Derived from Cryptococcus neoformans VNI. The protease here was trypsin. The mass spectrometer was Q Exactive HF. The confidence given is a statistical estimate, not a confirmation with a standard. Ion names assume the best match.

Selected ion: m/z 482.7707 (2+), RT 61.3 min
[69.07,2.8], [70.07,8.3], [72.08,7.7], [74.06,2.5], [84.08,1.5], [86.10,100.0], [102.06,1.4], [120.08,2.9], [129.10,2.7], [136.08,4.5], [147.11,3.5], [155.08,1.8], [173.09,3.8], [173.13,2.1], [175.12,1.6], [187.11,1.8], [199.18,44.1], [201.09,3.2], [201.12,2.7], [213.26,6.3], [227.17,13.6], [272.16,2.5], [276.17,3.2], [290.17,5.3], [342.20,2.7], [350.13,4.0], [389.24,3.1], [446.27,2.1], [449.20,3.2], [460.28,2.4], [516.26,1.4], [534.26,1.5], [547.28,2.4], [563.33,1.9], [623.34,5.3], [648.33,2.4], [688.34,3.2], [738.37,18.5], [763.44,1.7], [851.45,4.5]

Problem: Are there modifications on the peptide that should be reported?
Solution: Yes: methylation on E7.

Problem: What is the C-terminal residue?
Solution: K, lysine.

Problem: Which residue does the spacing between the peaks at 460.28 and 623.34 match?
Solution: The separation is 163.06, consistent with tyrosine (Y) at residue mass 163.06.

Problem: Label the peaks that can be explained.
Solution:
mz,ion
86.10,imm(L/I)
199.18,a2
738.37,y6
227.17,b2
72.08,imm(V)
290.17,y2
623.34,y5
136.08,imm(Y)
851.45,y7
350.13,int. DYA
147.11,y1
449.20,int. DYAV
389.24,y3
129.10,y1-H2O
342.20,b3
272.16,y2-H2O
460.28,y4
84.08,imm(K-NH3)

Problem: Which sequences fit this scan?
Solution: ILDYAVE[Methyl]K [90%]

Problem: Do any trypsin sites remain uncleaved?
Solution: Count: 0.

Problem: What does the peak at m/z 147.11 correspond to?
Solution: You are looking at y1 at m/z 147.11, which corresponds to the last residue (K), charge 1+.